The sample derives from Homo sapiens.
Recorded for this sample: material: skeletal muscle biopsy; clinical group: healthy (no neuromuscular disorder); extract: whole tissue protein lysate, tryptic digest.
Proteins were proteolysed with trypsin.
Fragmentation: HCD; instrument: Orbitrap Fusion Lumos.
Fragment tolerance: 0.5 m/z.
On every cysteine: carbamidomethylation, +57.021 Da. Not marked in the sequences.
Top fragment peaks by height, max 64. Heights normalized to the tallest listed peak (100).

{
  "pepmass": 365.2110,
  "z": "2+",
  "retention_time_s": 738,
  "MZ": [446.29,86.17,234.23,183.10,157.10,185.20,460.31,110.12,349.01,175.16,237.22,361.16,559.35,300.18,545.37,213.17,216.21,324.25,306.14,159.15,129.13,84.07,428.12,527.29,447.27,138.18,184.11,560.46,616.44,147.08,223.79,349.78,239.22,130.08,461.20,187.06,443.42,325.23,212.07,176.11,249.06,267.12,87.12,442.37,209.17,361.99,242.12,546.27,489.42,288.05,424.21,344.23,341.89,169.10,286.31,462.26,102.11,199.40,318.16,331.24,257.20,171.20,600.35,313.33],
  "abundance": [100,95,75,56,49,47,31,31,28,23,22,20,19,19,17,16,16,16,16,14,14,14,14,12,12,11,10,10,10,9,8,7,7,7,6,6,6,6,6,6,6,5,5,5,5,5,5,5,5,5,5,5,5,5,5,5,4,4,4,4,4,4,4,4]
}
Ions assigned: [(147.08, "y1 +K"), (234.23, "y2 +S"), (446.29, "y4 +PD"), (545.37, "y5 +V"), (616.44, "y6 +A"), (185.20, "b2 +LA"), (129.13, "y1-18"), (216.21, "y2-18"), (331.24, "y3-18"), (157.10, "a2"), (447.27, "y4 M+1"), (546.27, "y5 M+1")]
Peptide call: LAVPDSK
How sure: 99%
Molecular formula: C32H56N8O11; Calculated mass: 728.4069 Da; Matched intensity: 36%; Bond coverage: 5 of 6; Source protein: Smoothelin-like protein 1 (SMTNL1, A8MU46); Taxon: Homo sapiens; Order taken from the database: P4-D5